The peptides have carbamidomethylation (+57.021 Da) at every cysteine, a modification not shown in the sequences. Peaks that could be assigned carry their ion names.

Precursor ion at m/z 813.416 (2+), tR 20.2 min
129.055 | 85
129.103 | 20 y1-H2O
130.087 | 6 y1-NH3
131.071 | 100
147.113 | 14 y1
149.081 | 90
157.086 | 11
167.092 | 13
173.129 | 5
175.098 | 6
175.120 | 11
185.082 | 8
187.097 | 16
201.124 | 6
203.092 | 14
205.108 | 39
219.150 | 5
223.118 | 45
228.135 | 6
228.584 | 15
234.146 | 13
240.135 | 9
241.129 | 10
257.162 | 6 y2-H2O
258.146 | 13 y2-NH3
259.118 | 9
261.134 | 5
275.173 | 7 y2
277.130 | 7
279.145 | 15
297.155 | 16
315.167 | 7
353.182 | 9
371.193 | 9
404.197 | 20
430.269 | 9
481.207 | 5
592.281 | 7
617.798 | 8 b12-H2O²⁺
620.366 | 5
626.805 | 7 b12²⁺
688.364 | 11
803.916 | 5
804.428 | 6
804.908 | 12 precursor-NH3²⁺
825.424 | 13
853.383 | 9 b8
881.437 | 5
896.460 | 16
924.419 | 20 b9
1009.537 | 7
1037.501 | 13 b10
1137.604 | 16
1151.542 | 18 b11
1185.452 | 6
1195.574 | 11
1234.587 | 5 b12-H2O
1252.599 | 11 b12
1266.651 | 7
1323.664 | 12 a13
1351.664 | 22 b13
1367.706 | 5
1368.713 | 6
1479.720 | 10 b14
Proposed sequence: [Gln->pyro-Glu]-QRQEGEAAALNTVQK (prob. 0.99)
Calculated monoisotopic mass: 1624.8169 Da
Backbone bonds with an ion: 7 of 14
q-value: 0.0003

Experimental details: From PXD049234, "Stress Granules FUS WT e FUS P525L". Sample origin: Homo sapiens. Experimental condition: material: stress granule immunoprecipitate; genotype: FUS wild type; treatment: anti-GFP pull-down (GFP-G3BP1); stress: sodium arsenite 0.5 mM. Protease used: trypsin. Instrument used: Orbitrap Exploris 480. Fragmentation used: HCD.